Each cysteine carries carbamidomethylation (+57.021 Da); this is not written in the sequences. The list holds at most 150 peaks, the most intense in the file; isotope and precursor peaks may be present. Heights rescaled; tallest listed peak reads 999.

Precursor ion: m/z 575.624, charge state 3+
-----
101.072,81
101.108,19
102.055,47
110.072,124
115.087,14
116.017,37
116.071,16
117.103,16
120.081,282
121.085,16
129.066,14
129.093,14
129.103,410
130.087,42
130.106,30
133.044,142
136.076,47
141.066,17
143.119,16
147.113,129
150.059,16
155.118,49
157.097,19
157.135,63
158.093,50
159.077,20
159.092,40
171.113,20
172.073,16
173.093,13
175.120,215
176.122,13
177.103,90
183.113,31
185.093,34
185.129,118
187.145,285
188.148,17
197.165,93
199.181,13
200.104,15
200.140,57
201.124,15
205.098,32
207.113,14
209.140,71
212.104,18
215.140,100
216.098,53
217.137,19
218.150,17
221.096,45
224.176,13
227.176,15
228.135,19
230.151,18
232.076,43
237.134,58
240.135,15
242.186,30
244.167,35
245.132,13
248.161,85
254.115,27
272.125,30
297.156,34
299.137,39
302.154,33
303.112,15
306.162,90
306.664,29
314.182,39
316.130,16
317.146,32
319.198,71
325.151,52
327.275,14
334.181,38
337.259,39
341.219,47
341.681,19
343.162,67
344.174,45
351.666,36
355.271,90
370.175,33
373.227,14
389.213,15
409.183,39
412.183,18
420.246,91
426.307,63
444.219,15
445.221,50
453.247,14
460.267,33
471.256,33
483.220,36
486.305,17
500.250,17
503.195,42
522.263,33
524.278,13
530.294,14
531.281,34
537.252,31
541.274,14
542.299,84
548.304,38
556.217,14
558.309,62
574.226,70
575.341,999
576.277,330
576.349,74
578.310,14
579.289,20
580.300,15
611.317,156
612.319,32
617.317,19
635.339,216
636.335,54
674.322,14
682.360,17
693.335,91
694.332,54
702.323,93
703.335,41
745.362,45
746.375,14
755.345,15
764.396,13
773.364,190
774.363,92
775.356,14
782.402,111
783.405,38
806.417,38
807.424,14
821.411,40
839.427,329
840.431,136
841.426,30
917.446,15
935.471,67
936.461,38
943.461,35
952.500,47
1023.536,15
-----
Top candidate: KAPSSACALGFSQTATK, 0.99
Molecular formula: C73H121N21O25S | Theoretical neutral mass: 1723.8563 Da | Explained intensity: 40% | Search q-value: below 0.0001 | Protein's organism: Neurospora crassa | Observed mass: 1723.850 Da | Residues the ladder does not order: K1-A2, P3-S5
Explained peaks:
129.10 y1-H2O
839.43 y8
120.08 F immonium
635.34 y6
773.36 b8
133.04 C(cam) immonium
840.43 y8 iso1
147.11 y1
782.40 y7
702.32 b7
774.36 b8 iso1
420.25 y4
248.16 y2
542.30 b6
101.07 Q immonium
319.20 y3
574.23 internal PSSACA
343.16 internal APSS
200.14 b2
952.50 y9
745.36 a8
130.09 y1-NH3
503.20 internal PSSAC
821.41 y8-H2O
299.14 internal SQT-H2O
783.41 y7 iso1
548.30 y5
351.67 b7^2
943.46 b10
531.28 y5-NH3
471.26 b5
317.15 internal SQT
183.11 b2-NH3
537.25 b11-NH3^2
272.13 internal PSS
130.11 y1-H2O iso1
254.12 internal PSS-H2O
101.11 a1
230.15 y2-H2O
116.07 y2-NH3^2
121.09 F immonium iso1
1023.54 y10
303.11 internal ACA
755.35 b8-H2O
453.25 b5-H2O
530.29 y5-H2O
524.28 b6-H2O
764.40 y7-H2O

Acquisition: Sample species: Neurospora crassa. Sample details: strain: FGSC 2489; genotype: wild type; medium: Vogel's salts, pre-grown on 2% sucrose; treatment: cellobiose; dose: 0.5%; time: 2 minute. Peptides were produced with trypsin as the protease. Instrument | Q Exactive.